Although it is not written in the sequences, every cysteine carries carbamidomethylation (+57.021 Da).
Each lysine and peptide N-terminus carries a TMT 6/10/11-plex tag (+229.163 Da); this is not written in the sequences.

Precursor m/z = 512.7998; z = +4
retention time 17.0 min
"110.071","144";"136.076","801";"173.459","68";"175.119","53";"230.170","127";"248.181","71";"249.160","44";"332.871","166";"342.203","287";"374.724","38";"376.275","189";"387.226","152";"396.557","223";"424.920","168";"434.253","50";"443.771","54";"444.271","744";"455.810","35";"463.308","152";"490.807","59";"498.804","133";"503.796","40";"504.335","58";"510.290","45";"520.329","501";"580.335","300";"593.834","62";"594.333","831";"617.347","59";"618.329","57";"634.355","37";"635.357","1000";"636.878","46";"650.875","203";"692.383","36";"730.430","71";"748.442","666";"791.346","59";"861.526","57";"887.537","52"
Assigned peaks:
y1 +K: 376.275
y2 +S: 463.308
y3 +G: 520.329
y4 +N(+0.98): 635.357
y5 +L: 748.442
y5^2: 374.724
y6 +I: 861.526
b4: 887.537
b4^2: 444.271
b5^3 +H: 342.203
b6^2 +Y: 594.333
b6^3: 396.557
b7^2 +I: 650.875
b7^3: 434.253
b9^3 +LN(+0.98): 510.290
y4-H2O: 617.347
y4-NH3: 618.329
y5-H2O: 730.430
b5-H2O^2: 503.796
imm. H: 110.071
imm. Y: 136.076
whole tag: 230.170
Likeliest peptide: KQGDHYILN(+0.98)GSK
Estimated probability: 0.99
Alternatives: n/a
Calculated monoisotopic mass: 2047.1671 Da
Error: +1.5 ppm
Share of listed intensity explained: 80%
Bonds covered: 8 of 11
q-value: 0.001
Species: Homo sapiens
Observed mass: 2047.170 Da
Order not fixed by the main ion series: K1-D4

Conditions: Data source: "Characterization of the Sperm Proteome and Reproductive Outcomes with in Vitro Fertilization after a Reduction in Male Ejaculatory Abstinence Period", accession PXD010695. Biological source: Homo sapiens. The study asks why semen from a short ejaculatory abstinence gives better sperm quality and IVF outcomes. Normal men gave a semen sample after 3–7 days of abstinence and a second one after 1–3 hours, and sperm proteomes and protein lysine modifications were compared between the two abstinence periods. Sample conditions: material: sperm from semen; clinical group: normal. The digest was prepared with trypsin. Acquisition: HCD on Orbitrap Fusion.